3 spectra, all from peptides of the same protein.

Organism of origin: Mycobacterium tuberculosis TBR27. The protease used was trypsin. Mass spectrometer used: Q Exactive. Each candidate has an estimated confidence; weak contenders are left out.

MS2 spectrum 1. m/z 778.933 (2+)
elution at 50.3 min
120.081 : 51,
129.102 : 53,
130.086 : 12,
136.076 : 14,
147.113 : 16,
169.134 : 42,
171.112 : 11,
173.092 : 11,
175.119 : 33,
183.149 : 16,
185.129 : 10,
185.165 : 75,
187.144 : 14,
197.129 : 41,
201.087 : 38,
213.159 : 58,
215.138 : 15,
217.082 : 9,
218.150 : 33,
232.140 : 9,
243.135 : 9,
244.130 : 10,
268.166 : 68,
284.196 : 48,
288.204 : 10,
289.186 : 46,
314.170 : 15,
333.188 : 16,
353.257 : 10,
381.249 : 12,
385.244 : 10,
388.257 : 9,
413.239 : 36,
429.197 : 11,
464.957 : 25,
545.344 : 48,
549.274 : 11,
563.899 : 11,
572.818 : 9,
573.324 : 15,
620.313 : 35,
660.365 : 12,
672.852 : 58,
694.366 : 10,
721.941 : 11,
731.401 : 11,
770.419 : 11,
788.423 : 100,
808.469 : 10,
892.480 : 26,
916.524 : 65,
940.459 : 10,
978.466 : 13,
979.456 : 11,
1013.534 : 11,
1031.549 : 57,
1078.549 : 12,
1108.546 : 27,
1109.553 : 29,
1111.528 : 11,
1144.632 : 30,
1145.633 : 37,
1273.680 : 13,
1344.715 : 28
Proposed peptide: LVAELDKGADLVTGR [99%]
Ion assignments: 171.112: internal VA, 173.092: internal AE-CO, 175.119: y(1), 185.165: a(2), 201.087: internal AE, 213.159: b(2), 215.138: internal EL-CO, 232.140: y(2), 243.135: internal EL, 244.130: internal DK, 284.196: b(3), 314.170: internal AEL, 333.188: y(3), 385.244: a(4), 413.239: b(4), 429.197: internal AELD, 545.344: y(5), 572.818: y(11)(2+), 660.365: y(6), 672.852: y(13)(2+), 731.401: y(7), 770.419: precursor-NH3(2+), 788.423: y(8), 916.524: y(9), 1013.534: y(10)-H2O, 1031.549: y(10), 1144.632: y(11), 1145.633: y(11) M+1, 1273.680: y(12), 1344.715: y(13)

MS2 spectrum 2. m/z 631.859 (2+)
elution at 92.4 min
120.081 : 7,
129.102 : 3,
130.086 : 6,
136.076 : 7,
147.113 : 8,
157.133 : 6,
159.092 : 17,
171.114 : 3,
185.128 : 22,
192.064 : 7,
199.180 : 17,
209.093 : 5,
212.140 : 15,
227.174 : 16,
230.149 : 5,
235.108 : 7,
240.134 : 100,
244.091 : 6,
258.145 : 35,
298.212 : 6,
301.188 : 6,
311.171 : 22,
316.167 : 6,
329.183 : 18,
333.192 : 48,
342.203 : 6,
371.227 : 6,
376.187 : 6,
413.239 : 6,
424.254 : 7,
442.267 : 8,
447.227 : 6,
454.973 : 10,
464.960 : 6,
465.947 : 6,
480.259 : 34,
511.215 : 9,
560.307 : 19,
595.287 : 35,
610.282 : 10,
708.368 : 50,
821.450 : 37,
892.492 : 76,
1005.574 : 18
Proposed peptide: GSIIAILDFWK [99%]
Ion assignments: 120.081: imm. F, 129.102: y(1)-H2O, 130.086: y(1)-NH3, 147.113: y(1), 157.133: internal IA-CO, 159.092: imm. W, 185.128: internal IA, 199.180: internal II-CO, 227.174: internal II, 230.149: a(3), 240.134: b(3)-H2O, 258.145: b(3), 298.212: internal IIA, 316.167: y(2)-NH3, 333.192: y(2), 342.203: internal ILD, 371.227: b(4), 376.187: internal LDF, 413.239: internal AILD, 424.254: b(5)-H2O, 442.267: b(5), 480.259: y(3), 595.287: y(4), 708.368: y(5), 821.450: y(6), 892.492: y(7), 1005.574: y(8)

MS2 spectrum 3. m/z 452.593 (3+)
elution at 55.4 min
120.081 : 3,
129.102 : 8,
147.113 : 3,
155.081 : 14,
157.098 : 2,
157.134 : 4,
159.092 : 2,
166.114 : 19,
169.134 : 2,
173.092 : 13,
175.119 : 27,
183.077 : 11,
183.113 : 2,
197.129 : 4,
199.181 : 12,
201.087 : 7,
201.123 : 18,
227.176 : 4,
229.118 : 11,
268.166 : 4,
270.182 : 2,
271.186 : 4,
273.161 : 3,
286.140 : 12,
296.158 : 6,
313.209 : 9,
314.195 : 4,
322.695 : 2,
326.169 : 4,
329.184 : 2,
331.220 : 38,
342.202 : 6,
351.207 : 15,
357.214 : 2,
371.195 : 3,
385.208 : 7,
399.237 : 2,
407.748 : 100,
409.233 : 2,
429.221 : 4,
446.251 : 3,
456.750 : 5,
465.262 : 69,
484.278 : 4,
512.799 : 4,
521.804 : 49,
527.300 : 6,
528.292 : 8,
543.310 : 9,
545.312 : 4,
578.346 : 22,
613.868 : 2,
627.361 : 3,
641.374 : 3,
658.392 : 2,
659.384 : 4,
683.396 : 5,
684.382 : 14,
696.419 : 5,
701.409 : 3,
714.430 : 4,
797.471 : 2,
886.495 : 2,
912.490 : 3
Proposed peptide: EALLDLGVVDRR [99%]
Ion assignments: 129.102: internal GV-CO, 157.098: internal GV, 166.114: y(2)(2+), 173.092: a(2), 175.119: y(1), 183.077: b(2)-H2O, 199.181: internal LL-CO, 201.087: b(2), 201.123: internal LD-CO, 227.176: internal LL, 229.118: internal LD, 270.182: internal LGV, 273.161: y(4)(2+), 286.140: internal DLG, 296.158: b(3)-H2O, 313.209: y(2)-H2O, 314.195: y(2)-NH3, 322.695: y(5)(2+), 331.220: y(2), 342.202: y(6)-H2O(2+), 351.207: y(6)(2+), 371.195: internal GVVD, 385.208: internal DLGV, 399.237: y(7)-NH3(2+), 407.748: y(7)(2+), 429.221: y(3)-NH3, 446.251: y(3), 456.750: y(8)-NH3(2+), 465.262: y(8)(2+), 512.799: y(9)-H2O(2+), 521.804: y(9)(2+), 527.300: y(4)-H2O, 528.292: y(4)-NH3, 545.312: y(4), 578.346: y(10)(2+), 613.868: y(11)(2+), 627.361: y(5)-NH3, 683.396: y(6)-H2O, 684.382: y(6)-NH3, 701.409: y(6), 797.471: y(7)-NH3, 912.490: y(8)-NH3

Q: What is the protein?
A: Uncharacterized glycosyltransferase Rv0539 (Rv0539, P9WMY1).

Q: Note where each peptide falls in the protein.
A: LVAELDKGADLVTGR (95-109), EALLDLGVVDRR (153-164), GSIIAILDFWK (205-215).

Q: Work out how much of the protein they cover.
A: Residue count: 38 covered of 218 total (17%).